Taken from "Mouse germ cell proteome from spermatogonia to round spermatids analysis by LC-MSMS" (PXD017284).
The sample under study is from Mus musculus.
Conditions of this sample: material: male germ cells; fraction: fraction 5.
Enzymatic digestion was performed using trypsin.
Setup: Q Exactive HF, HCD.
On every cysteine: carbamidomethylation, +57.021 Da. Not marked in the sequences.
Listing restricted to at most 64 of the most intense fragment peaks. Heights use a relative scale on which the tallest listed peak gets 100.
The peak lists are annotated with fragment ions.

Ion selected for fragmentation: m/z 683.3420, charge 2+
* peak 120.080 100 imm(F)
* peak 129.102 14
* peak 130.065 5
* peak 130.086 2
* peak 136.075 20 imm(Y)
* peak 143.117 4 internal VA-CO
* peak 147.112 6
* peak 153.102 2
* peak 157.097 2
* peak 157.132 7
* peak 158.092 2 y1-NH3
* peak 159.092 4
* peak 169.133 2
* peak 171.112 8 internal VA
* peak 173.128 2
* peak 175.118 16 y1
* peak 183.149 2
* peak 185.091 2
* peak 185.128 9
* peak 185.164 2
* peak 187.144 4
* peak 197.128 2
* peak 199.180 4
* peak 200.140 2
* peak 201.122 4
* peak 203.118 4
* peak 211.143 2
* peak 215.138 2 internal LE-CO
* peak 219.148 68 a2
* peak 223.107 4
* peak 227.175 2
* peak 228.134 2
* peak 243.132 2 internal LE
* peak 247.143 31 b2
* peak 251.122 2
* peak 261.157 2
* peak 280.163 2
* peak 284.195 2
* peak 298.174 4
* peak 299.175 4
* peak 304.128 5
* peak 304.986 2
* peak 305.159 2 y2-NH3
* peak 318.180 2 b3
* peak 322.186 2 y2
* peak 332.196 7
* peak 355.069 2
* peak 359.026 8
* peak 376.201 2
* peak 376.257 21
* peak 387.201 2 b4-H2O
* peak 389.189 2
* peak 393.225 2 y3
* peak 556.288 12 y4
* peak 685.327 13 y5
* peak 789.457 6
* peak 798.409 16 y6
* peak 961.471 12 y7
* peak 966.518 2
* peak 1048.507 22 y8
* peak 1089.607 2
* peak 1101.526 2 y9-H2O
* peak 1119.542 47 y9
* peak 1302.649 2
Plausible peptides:
1. FVASYLEYAFR - high, 99%
Modifications: none
Molecular formula: C67H92N14O17
Monoisotopic mass: 1364.6765 Da
Error: -5.2 ppm
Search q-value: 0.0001
Species: Mus musculus